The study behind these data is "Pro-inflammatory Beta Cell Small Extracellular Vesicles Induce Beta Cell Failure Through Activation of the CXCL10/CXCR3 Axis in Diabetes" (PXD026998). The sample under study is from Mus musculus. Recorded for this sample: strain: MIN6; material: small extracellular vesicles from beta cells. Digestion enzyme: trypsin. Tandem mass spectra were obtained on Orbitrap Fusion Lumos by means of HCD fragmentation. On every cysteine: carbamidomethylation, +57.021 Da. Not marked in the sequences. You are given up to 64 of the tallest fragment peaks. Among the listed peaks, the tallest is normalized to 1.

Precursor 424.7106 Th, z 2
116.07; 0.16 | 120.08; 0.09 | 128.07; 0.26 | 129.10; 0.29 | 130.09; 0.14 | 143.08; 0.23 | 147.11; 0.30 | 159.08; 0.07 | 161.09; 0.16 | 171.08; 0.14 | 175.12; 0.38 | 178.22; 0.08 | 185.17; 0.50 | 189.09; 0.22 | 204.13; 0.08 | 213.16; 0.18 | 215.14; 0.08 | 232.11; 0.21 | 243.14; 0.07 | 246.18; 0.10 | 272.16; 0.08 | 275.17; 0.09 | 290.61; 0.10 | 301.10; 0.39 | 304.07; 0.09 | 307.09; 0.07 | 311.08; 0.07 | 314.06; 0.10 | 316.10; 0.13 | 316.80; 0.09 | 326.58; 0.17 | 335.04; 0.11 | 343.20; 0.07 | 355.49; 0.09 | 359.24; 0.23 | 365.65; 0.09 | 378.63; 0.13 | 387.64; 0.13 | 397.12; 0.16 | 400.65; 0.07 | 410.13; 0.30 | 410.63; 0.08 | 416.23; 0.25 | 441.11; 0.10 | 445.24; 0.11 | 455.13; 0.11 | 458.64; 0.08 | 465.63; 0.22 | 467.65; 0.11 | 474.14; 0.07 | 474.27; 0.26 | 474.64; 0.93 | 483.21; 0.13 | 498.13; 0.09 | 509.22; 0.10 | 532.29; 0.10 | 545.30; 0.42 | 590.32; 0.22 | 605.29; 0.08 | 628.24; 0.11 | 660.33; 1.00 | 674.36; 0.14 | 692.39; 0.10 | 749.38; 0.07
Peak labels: 175.12 is y1 +R; 359.24 is y3 +LA; 474.27 is y4 +D; 545.30 is y5 +A; 660.33 is y6 +D; 189.09 is b2 +ST; 171.08 is b2-H2O; 161.09 is a2
Rank 1: STDADLAR (confidence 0.98)
Modified residues: none; Share of listed intensity explained: 25%; Cleavages seen: 5 of 7; Protein: C-Maf-inducing protein (Cmip, Q9D486); Residues: 647-654; Observed mass: 847.407 Da